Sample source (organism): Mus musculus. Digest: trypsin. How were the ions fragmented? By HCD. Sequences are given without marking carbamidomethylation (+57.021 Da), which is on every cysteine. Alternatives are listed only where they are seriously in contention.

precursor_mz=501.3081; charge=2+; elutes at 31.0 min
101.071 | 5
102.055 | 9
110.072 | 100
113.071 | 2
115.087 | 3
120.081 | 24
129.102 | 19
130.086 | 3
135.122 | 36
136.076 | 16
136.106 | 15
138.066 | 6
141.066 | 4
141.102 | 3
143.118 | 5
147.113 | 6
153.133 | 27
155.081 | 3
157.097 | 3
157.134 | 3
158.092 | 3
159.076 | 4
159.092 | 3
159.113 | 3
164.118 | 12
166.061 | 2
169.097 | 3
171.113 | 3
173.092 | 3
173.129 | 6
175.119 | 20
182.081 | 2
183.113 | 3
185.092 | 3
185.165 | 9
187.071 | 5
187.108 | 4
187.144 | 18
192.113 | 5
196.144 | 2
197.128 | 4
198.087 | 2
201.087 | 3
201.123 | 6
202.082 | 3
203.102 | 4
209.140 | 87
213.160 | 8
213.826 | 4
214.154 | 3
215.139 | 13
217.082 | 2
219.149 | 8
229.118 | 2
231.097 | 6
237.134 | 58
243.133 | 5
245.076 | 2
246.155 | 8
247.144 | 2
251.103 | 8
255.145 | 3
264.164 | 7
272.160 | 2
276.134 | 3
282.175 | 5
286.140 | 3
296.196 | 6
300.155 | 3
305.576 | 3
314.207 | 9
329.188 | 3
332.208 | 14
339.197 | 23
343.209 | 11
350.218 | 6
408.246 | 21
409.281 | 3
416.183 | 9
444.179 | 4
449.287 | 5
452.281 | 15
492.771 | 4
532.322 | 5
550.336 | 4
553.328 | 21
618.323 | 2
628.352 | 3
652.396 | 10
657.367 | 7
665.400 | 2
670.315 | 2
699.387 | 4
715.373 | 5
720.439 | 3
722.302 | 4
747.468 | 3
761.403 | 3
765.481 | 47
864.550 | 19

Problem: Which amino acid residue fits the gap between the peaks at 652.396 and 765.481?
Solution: The spacing of 113.085 matches leucine or isoleucine (L/I), whose residue mass is 113.084.

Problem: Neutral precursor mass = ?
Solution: Result 1000.602 Da; calc: (m/z − 1.00728) × 2.

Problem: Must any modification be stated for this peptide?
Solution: Yes, it carries a heavy SILAC label on K9.

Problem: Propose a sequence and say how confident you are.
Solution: HVLVTLGEK[Label:13C(6)], probability 99%

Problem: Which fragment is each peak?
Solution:
153.133	y1
282.175	y2
339.197	y3
452.281	y4
553.328	y5
652.396	y6
765.481	y7
864.550	y8
237.134	b2
350.218	b3
449.287	b4
550.336	b5
720.439	b7
135.122	y1-H2O
136.106	y1-NH3
264.164	y2-H2O
747.468	y7-H2O
532.322	b5-H2O
209.140	a2
143.118	int LG-CO
159.076	int GE-CO
171.113	int LG
173.129	int VT-CO
183.113	int VT-H2O
185.165	int VL-CO
187.071	int GE
187.144	int TL-CO
197.128	int TL-H2O
201.123	int VT
213.160	int VL
215.139	int TL
272.160	int TLG
296.196	int LVT-H2O
300.155	int LGE
314.207	int LVT
102.055	imm(E)
110.072	imm(H)